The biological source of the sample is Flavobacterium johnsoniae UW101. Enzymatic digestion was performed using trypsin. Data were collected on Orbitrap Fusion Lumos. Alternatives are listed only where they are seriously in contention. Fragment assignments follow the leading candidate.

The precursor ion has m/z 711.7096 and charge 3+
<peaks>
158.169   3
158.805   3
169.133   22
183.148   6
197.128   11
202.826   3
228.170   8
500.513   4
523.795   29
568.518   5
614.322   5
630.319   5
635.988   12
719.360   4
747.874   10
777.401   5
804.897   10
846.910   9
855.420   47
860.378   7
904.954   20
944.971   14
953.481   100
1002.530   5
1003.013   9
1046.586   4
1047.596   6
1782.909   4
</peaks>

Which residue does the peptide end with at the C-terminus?
R (arginine).

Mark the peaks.
y7: 777.401
y9: 1046.586
y9²⁺: 523.795
y12²⁺: 719.360
y13²⁺: 747.874
y14²⁺: 804.897
y15²⁺: 855.420
y16²⁺: 904.954
y17²⁺: 953.481
y17³⁺: 635.988
y18²⁺: 1003.013
b2: 228.170
y15-NH3²⁺: 846.910
y17-NH3²⁺: 944.971
internal VP-CO: 169.133
internal VP: 197.128

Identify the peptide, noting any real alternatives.
KVPVTNGFEDLRGLNFGNR
Estimated confidence: almost certain, 99%